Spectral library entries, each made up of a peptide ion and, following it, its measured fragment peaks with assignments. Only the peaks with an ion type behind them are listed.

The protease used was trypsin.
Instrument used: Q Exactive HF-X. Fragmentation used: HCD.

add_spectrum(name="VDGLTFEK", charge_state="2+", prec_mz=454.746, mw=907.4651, peakList={102.056: (7, "Imm-E"), 120.082: (44, "Imm-F"), 129.104: (29, "y(1)-H2O"), 130.088: (17, "y(1)-NH3"), 143.120: (16, "internal GL-CO"), 147.115: (30, "y(1)"), 171.115: (6, "internal GL"), 187.110: (55, "a(2)"), 215.105: (48, "b(2)"), 221.131: (8, "internal TF-CO"), 249.126: (11, "internal TF"), 254.153: (7, "internal GLT-H2O"), 258.148: (18, "y(2)-H2O"), 272.128: (15, "b(3)"), 272.164: (9, "internal GLT"), 276.159: (21, "y(2)"), 277.122: (3, "internal FE"), 286.144: (5, "internal DGL"), 362.211: (3, "internal LTF"), 387.194: (7, "internal DGLT"), 423.228: (31, "y(3)"), 506.265: (4, "y(4)-H2O"), 524.278: (47, "y(4)"), 637.364: (6, "y(5)"), 676.381: (5, "y(6)-H2O"), 694.385: (94, "y(6)"), 791.404: (20, "y(7)-H2O"), 809.414: (100, "y(7)")})
Est. probability: 0.99

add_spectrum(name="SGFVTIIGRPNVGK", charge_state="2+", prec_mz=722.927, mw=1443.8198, peakList={120.082: (86, "Imm-F"), 129.104: (43, "y(1)-H2O"), 130.088: (8, "y(1)-NH3"), 147.114: (20, "y(1)"), 186.126: (12, "y(2)-H2O"), 204.137: (22, "y(2)"), 292.133: (100, "b(3)"), 363.209: (12, "a(4)"), 391.203: (19, "b(4)"), 474.240: (29, "b(5)-H2O"), 492.249: (21, "b(5)"), 514.306: (14, "y(5)"), 527.829: (22, "y(10)²⁺"), 577.361: (22, "y(11)²⁺"), 587.324: (26, "b(6)-H2O"), 605.337: (8, "b(6)"), 650.900: (7, "y(12)²⁺"), 727.430: (71, "y(7)"), 840.516: (94, "y(8)"), 931.552: (10, "b(9)"), 953.603: (42, "y(9)"), 1054.650: (97, "y(10)"), 1153.716: (14, "y(11)")})
Est. probability: 0.99

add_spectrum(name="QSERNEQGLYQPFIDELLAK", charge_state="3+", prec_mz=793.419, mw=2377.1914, peakList={101.073: (15, "a(1)"), 120.083: (8, "Imm-F"), 129.104: (8, "y(1)-H2O"), 136.078: (56, "Imm-Y"), 147.114: (10, "y(1)"), 199.183: (6, "internal LL-CO"), 201.126: (5, "y(2)-NH3"), 216.100: (6, "b(2)"), 217.137: (10, "internal PF-CO"), 218.153: (7, "y(2)"), 227.178: (5, "internal LL"), 245.132: (10, "internal PF"), 292.134: (22, "internal YQ"), 298.217: (5, "internal LLA"), 358.219: (5, "internal PFI"), 456.208: (12, "b(8)-H2O²⁺"), 456.701: (18, "b(8)-NH3²⁺"), 465.214: (26, "b(8)²⁺"), 473.246: (6, "internal PFID"), 512.751: (12, "b(9)-H2O²⁺"), 513.245: (10, "b(9)-NH3²⁺"), 521.756: (12, "b(9)²⁺"), 523.306: (36, "y(9)²⁺"), 573.366: (6, "y(5)"), 578.331: (7, "y(10)-H2O²⁺"), 594.779: (7, "b(10)-NH3²⁺"), 602.288: (6, "internal PFIDE"), 603.293: (11, "b(10)²⁺"), 658.315: (9, "b(11)-H2O²⁺"), 688.396: (15, "y(6)"), 715.373: (10, "internal PFIDEL"), 801.485: (12, "y(7)"), 872.395: (9, "b(7)"), 912.388: (12, "b(8)-NH3"), 948.551: (11, "y(8)"), 1014.508: (6, "a(9)"), 1025.485: (16, "b(9)-NH3"), 1042.504: (32, "b(9)"), 1045.607: (100, "y(9)"), 1156.638: (12, "y(10)-NH3"), 1173.662: (8, "y(10)"), 1205.571: (21, "b(10)"), 1333.629: (16, "b(11)"), 1336.723: (7, "y(11)")})
Est. probability: 0.90

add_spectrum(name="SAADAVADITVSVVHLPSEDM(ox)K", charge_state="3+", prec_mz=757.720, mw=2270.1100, peakList={129.104: (54, "y(1)-H2O"), 131.083: (64, "a(2)"), 147.115: (15, "y(1)"), 159.078: (100, "b(2)"), 212.106: (9, "b(3)-H2O"), 230.116: (40, "b(3)"), 258.112: (34, "internal AAD"), 286.144: (20, "internal DAV"), 294.152: (34, "y(2)"), 327.134: (26, "b(4)-H2O"), 345.144: (36, "b(4)"), 357.180: (16, "internal ADAV"), 388.187: (9, "a(5)"), 398.170: (29, "b(5)-H2O"), 416.182: (39, "b(5)"), 497.237: (10, "b(6)-H2O"), 515.251: (12, "b(6)"), 722.309: (53, "y(6)"), 785.920: (13, "y(14)²⁺"), 835.394: (16, "y(7)"), 843.429: (24, "y(15)²⁺"), 846.957: (20, "y(16)-CH4SO²⁺"), 878.953: (60, "y(16)²⁺"), 896.492: (8, "y(17)-CH4SO²⁺"), 928.491: (24, "y(17)²⁺"), 964.009: (15, "y(18)²⁺"), 1021.521: (18, "y(19)²⁺"), 1071.526: (16, "y(9)"), 1152.584: (17, "y(10)-H2O"), 1193.626: (9, "y(11)-CH4SO"), 1257.630: (27, "y(11)"), 1457.744: (8, "y(13)")})
Est. probability: 0.99